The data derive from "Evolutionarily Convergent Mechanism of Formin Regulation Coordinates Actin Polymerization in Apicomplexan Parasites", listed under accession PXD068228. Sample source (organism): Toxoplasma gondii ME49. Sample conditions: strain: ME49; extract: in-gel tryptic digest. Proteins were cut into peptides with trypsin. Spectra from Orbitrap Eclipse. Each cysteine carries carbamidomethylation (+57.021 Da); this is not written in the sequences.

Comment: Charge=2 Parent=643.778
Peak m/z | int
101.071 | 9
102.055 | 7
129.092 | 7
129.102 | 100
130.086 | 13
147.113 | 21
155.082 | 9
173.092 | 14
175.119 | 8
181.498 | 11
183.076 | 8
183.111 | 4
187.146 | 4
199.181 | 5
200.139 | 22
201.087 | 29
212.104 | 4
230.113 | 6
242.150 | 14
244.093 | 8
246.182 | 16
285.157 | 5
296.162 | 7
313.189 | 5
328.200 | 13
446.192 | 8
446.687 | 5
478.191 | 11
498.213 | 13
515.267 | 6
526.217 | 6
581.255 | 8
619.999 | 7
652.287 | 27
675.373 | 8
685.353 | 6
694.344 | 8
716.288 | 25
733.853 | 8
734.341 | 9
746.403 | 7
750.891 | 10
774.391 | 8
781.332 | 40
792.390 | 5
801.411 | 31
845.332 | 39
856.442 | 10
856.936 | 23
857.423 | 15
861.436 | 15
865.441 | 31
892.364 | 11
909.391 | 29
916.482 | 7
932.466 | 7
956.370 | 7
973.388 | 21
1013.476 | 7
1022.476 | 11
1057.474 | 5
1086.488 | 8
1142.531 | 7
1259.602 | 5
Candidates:
  EALQEAM[Oxidation]CYR [0.99]
Modifications: oxidation on M7
Molecular formula: C52H83N15O19S2
Monoisotopic mass: 1285.5431 Da
Backbone bonds with an ion: 6 of 9
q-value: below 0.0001
Protein's organism: Toxoplasma gondii
Measured neutral mass: 1285.541 Da
Stretches of unproven order: E1-A2, A6-M7, C8-Y9
Matched peaks: 175.119 y_1, 498.213 y_3, 716.288 y_5, 845.332 y_6, 973.388 y_7, 1086.488 y_8, 201.087 b_2, 581.255 y_4-CH4SO, 652.287 y_5-CH4SO, 781.332 y_6-CH4SO, 909.391 y_7-CH4SO, 956.370 y_7-NH3, 478.191 y_7-H2O^2, 1022.476 y_8-CH4SO, 183.076 b_2-H2O, 296.162 b_3-H2O, 102.055 a_1, 173.092 a_2, 313.189 internal ALQ, 101.071 Imm-Q
Apparently also in the isolation window: AEGPADATDAGLAK (2+, m/z 643.82): 147.113 y_1, 675.373 y_7, 746.403 y_8, 861.436 y_9, 932.466 y_10